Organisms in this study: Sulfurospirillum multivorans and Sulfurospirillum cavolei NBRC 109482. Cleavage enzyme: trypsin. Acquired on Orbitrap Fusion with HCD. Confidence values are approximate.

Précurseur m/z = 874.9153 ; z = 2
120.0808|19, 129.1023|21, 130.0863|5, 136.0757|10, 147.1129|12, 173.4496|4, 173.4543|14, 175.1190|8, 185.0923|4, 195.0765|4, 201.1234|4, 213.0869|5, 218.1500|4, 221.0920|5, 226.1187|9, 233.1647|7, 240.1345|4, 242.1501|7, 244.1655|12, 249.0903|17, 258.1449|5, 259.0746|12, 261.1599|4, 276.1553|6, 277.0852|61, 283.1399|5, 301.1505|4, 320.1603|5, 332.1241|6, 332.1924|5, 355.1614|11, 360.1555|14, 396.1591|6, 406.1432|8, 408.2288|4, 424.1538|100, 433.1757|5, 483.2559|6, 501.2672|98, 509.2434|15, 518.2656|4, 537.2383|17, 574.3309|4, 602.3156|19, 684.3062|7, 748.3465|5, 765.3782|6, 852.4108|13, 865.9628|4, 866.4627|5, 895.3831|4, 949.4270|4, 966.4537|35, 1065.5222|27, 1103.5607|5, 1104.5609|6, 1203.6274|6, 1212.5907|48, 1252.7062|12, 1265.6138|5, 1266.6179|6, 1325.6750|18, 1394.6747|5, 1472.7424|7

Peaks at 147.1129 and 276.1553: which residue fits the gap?
Difference 129.0424, in line with glutamate (E) (residue mass 129.0426).

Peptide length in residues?
Number of residues: 14.

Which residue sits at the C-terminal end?
That is lysine (K).

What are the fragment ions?
424.15 b3 | 501.27 y4 | 277.09 b2 | 1212.59 y10 | 966.45 y8 | 1065.52 y9 | 129.10 y1-H2O | 120.08 imm(F) | 602.32 y5 | 1325.68 y11 | 249.09 a2 | 537.24 b4 | 509.24 a4 | 360.16 b3-CH4SO | 852.41 y7 | 259.07 b2-H2O | 147.11 y1 | 355.16 PQE internal | 136.08 imm(Y) | 226.12 PQ internal | 406.14 b3-H2O | 233.16 FI-CO internal | 1472.74 y12 | 684.31 b5 | 483.26 y4-H2O | 276.16 y2 | 396.16 a3 | 765.38 y6 | 213.09 b2-CH4SO | 258.14 y2-H2O | 130.09 y1-NH3 | 283.14 VNS-H2O internal | 748.35 y6-NH3 | 261.16 FI internal | 301.15 VNS internal | 949.43 y8-NH3 | 408.23 FIF internal

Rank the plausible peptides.
M[Oxidation]EFIFVNSYTPQEK 99%

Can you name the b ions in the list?
b2, b3, b4 and b5.

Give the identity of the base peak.
m/z 424.1538, ion b3, the first 3 residues (MEF), charge 1+.

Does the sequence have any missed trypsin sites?
None.